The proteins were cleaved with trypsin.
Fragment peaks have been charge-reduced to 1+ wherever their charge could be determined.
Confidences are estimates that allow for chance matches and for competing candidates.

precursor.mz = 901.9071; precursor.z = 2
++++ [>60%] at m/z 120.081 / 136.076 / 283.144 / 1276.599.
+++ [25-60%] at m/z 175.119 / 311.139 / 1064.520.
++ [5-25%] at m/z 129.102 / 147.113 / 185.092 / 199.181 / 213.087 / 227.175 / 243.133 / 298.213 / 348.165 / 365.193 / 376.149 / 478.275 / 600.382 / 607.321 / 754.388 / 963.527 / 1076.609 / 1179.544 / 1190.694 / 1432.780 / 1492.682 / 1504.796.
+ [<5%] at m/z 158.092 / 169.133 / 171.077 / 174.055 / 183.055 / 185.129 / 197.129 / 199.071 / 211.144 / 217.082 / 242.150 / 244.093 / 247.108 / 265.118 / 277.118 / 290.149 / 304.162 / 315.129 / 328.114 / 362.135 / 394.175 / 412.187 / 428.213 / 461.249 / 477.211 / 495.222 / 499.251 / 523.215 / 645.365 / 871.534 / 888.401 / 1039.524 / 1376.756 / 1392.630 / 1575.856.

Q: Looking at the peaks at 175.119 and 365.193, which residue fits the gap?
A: Here the gap is 190.074, a match for tryptophan (W) with oxidation to kynurenine with its residue mass of 190.074.

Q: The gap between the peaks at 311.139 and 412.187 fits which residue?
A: It works out to 101.048, which fits threonine (T) (residue mass 101.048).

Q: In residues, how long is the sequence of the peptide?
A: Its length is 13 residues.

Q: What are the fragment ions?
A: {"imm F": 120.081, "imm Y": 136.076, "y_1-17": 158.092, "y_1": 175.119, "internal DP-28": 185.092, "internal TD-18": 199.071, "internal DP": 213.087, "internal TD": 217.082, "internal EL": 243.133, "internal YT-18": 247.108, "internal YT": 265.118, "internal FE": 277.118, "a_2": 283.144, "b_2": 311.139, "internal DPD": 328.114, "y_2-17": 348.165, "y_2": 365.193, "internal PDY": 376.149, "b_3-18": 394.175, "b_3": 412.187, "y_3-17": 461.249, "y_3": 478.275, "internal PDYF": 523.215, "y_4": 607.321, "y_5": 754.388, "y_7": 1064.520, "y_8": 1179.544, "y_9": 1276.599, "y_11": 1492.682}

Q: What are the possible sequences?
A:
1. FYTDPDYFFELW[+3.9949]R	90%